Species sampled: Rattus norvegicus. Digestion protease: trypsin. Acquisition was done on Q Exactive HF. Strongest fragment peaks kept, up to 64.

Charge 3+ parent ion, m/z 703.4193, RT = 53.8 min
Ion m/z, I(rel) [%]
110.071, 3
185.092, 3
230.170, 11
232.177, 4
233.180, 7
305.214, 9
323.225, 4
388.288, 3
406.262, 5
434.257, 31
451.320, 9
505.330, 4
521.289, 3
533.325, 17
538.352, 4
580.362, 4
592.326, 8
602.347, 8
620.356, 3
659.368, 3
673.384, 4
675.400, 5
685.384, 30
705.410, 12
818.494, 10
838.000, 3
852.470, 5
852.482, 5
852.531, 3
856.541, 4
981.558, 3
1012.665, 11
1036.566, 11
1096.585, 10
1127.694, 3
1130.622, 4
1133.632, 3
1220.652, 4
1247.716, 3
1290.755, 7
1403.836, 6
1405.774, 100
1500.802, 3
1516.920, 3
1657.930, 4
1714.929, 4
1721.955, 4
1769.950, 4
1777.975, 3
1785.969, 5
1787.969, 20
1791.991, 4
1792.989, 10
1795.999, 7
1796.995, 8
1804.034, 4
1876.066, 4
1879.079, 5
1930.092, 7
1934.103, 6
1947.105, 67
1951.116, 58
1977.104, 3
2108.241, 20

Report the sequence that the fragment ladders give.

The precursor m/z of 703.4193 at charge 3+ translates to a neutral mass of 2107.236 Da.

The y ions, taken from the C-terminus, build up from water plus a proton (19.018):
y1 451.320: +432.302 = K(+304.21)
y2 580.362: +129.042 = E
y3 1012.665: +432.303 = K(+304.21)
y4 1127.694: +115.029 = D
y5 1290.755: +163.061 = Y
y6 1403.836: +113.081 = L/I
y7 1516.920: +113.084 = L/I
Gap from the last y ion to MH+: 591.32 = a gap that could be T + W, after taking off the terminal +304.21

The b series goes from the N-terminus, and its starting value is a proton (1.007):
b1 434.257: +433.250 = E with the terminal +304.21
b2 521.289: +87.032 = S
b3 592.326: +71.037 = A
b4 705.410: +113.084 = L/I
b5 818.494: +113.084 = L/I
b6 981.558: +163.064 = Y
b7 1096.585: +115.027 = D
b9 1657.930: +561.345 = a gap that could be E + K(+304.21)
Final b -> MH+ less water: 432.30 = K(+304.21)

Peptide: (tmtpro)-ESALLYDK(tmtpro)EK(tmtpro) | calculated mass: 2107.235 Da. The masses do not tell L from I, so that choice is not read from the ladders.

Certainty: high, 99%
Assigned peaks: 305.21 (intact tag), 406.26 (a1), 434.26 (b1), 451.32 (y1), 521.29 (b2), 580.36 (y2), 592.33 (b3), 705.41 (b4), 818.49 (b5), 838.00 (y9 2+), 981.56 (b6), 1012.67 (y3), 1096.59 (b7), 1127.69 (y4), 1290.76 (y5), 1403.84 (y6), 1516.92 (y7), 1657.93 (b9), 2108.24 (parent)